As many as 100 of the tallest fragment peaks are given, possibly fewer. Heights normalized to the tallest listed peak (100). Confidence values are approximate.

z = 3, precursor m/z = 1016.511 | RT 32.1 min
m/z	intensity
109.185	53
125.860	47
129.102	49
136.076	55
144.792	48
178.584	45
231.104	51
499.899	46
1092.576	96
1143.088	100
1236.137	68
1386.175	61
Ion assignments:
136.08: imm(Y)
1092.58: y22 2+
1143.09: y23 2+
1236.14: y24 2+
1386.18: y27 2+
Hits: {"YLNGEWTGGNDEGQTLAIKSPIDGSLVGR": "60%", "none of these": "40%"}
Precursor neutral mass: 3046.511 Da

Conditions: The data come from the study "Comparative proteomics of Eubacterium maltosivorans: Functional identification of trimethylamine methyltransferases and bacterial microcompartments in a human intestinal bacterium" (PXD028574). In terms of species, the sample is from Eubacterium maltosivorans. Sample conditions: material: cells; medium: basal medium with 2.5 g/L peptone and 2.5 g/L yeast extract; time: late exponential phase. Proteolytic enzyme: trypsin. The instrument was Orbitrap Exploris 480, and the fragmentation method was HCD.